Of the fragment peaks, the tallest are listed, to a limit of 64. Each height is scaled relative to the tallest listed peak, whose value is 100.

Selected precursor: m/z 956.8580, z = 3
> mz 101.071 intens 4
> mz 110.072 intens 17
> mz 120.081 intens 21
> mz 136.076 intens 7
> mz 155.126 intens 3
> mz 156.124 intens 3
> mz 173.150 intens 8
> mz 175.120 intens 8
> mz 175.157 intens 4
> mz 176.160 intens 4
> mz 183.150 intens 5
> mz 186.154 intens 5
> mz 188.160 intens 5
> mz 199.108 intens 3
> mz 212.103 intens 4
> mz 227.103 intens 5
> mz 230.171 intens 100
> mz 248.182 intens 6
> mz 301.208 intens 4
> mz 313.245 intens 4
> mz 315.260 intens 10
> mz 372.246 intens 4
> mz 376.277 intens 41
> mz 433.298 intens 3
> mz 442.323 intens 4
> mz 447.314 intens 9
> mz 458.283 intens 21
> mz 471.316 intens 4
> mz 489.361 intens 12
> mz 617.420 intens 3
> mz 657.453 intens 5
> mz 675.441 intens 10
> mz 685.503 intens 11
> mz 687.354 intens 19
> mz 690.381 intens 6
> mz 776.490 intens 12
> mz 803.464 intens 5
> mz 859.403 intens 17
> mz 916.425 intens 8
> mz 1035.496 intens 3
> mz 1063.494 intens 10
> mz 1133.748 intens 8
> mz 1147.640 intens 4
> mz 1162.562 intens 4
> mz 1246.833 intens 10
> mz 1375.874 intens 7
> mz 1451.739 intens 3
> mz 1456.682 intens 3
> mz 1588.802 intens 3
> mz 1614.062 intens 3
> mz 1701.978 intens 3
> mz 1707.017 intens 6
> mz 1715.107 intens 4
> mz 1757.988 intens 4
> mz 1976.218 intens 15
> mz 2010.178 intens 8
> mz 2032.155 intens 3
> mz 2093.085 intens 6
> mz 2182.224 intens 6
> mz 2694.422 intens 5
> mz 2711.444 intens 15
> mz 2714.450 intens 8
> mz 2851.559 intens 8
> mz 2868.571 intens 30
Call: [TMT6plex]-IDNDGDGFVTTEELK[TMT6plex]TWIK[TMT6plex] (99%)
Monoisotopic mass: 2867.5525 Da
Precursor error: -0.1 ppm
Backbone bonds with an ion: 13 of 18
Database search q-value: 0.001
Protein: Reticulocalbin-1 (RCN1, Q15293)
Position in protein: 91-109
Measured neutral mass: 2867.552 Da
Stretches of unproven order: I1-D2, N3-D4, G5-D6, T10-E12
Peak labels: 120.081 (Imm-F), 230.171 (intact tag), 315.260 (a1), 376.277 (y1), 458.283 (b2), 489.361 (y2), 675.441 (y3), 687.354 (b4), 776.490 (y4), 859.403 (b6), 916.425 (b7), 1035.496 (a8), 1063.494 (b8), 1133.748 (y5), 1162.562 (b9), 1246.833 (y6), 1375.874 (y7), 1707.017 (y10), 2010.178 (y13), 2093.085 (b15), 2182.224 (y15), 2868.571 (precursor)

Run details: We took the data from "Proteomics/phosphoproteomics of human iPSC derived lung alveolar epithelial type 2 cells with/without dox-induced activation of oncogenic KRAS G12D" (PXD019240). Biological source: Homo sapiens. Sample details: strain: iPSC line with NKX2-1 GFP and SFTPC tdTomato reporters; material: iPSC-derived alveolar epithelial type 2 cells; genotype: doxycycline-inducible KRAS G12D in AAVS1; extract: whole proteome; tmt mix: doxycycline vs vehicle. The proteins underwent trypsin digestion. Measurements were performed with Q Exactive HF-X as the instrument. Fragment peaks have been charge-reduced to 1+ wherever their charge could be determined.